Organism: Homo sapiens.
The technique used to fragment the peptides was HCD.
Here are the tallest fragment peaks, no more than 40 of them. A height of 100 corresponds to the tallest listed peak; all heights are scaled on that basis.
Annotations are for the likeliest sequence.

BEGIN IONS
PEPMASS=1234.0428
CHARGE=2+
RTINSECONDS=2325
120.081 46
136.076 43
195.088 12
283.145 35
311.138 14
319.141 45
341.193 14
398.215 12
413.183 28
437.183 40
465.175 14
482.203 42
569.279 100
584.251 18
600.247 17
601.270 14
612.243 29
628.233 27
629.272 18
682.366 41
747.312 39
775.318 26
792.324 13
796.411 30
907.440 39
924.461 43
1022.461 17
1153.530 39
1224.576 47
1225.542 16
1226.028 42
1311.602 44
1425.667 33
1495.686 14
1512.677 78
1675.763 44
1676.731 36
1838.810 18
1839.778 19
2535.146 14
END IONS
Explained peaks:
| m/z | ion |
|---|---|
| 341.193 | y3 |
| 398.215 | y4 |
| 569.279 | y6 |
| 682.366 | y7 |
| 796.411 | y8 |
| 924.461 | y9 |
| 1153.530 | y11 |
| 1224.576 | y12 |
| 1311.602 | y13 |
| 1425.667 | y14 |
| 1512.677 | y15 |
| 1675.763 | y16 |
| 1838.810 | y17 |
| 311.138 | b2 |
| 482.203 | b4 |
| 629.272 | b5 |
| 792.324 | b6 |
| 907.440 | y9-NH3 |
| 1022.461 | y10-NH3 |
| 465.175 | b4-NH3 |
| 612.243 | b5-NH3 |
| 775.318 | b6-NH3 |
| 283.145 | a2 |
| 1225.542 | p-NH3^2+ |
| 195.088 | internal GH |
| 319.141 | internal NGF |
| 120.081 | imm(F) |
| 136.076 | imm(Y) |
ID: FYNGFYYSNSANDQNLGNGHGK, firm, 99%
Chemical formula: C109H147N31O36 | Calculated monoisotopic mass: 2466.0625 Da | Error: +3.5 ppm | Share of listed intensity explained: 76% | Bonds covered: 15 of 21 | Residues whose order the peaks leave open: F1-Y2, N3-G4, N12-D13, G17-N18, H20-K22